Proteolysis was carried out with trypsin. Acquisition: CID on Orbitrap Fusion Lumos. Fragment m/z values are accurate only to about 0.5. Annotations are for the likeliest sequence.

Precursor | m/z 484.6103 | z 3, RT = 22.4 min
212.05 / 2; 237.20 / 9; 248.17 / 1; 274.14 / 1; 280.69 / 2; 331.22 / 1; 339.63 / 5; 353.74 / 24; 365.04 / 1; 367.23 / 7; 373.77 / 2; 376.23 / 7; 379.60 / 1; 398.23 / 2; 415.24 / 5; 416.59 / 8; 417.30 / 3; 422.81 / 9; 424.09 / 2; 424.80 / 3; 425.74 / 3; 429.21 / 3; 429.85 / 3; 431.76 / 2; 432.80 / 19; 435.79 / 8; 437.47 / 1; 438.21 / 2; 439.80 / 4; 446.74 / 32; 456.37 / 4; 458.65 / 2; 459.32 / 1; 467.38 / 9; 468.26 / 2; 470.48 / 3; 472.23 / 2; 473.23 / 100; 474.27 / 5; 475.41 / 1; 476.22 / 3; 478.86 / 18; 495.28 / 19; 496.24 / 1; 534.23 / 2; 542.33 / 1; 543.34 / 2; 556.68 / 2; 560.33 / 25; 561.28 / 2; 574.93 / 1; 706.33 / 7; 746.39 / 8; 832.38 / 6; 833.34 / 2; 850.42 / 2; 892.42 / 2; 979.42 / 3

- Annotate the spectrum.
  y1 +K(+229.16) = 376.23; y2 +P = 473.23; y2^2+ = 237.20; y3 +S = 560.33; y3^2+ = 280.69; y4 +W = 746.39; b1 +(+229.16)-H = 367.23; b2 +Q = 495.28; b4 +PN = 706.33; b4^2+ = 353.74; b5 +W = 892.42; b5^2+ = 446.74; b6 +S = 979.42; a2 = 467.38; precursor-18^3+ = 478.86; y2 M+1 = 474.27; b2 M+1 = 496.24; y3 M+1 = 561.28

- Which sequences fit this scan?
  (+229.16)-HQPNWSPK(+229.16)
Est. probability: 99%

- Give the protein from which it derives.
  Adenosine deaminase (ADA, P00813), residues 157 to 164.